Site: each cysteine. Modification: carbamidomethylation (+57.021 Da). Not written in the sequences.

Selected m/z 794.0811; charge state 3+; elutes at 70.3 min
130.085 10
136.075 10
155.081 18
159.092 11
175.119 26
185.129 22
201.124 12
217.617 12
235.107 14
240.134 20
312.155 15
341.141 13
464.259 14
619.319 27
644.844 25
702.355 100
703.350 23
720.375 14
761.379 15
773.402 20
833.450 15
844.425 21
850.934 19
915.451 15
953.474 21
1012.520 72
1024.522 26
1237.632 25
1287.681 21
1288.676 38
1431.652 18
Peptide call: DVPLPASPPTPAPGAPAAAPGSSAAGR
Reliability: 0.90
Not ruled out: -
Modified residues: none
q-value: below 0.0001
Taxon: Toxoplasma gondii
Neutral mass: 2379.221 Da
Order not fixed by the main ion series: D1-P3, L4-S7, P8-T10, P11-A12, P13-A15, P20-G26
What each peak is: 175.119: y1, 702.355: y8, 773.402: y9, 844.425: y10, 915.451: y11, 1012.520: y12, 1237.632: y15, 619.319: y15^2, 703.350: y17^2, 850.934: y20^2, 312.155: b3, 155.081: int PG, 240.134: int APA

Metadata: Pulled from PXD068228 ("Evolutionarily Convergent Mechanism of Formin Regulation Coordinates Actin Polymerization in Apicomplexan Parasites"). The sample was obtained from Toxoplasma gondii ME49. Experimental condition: strain: ME49; extract: in-gel tryptic digest. The peptides come from proteins digested with trypsin. Measured on Orbitrap Eclipse.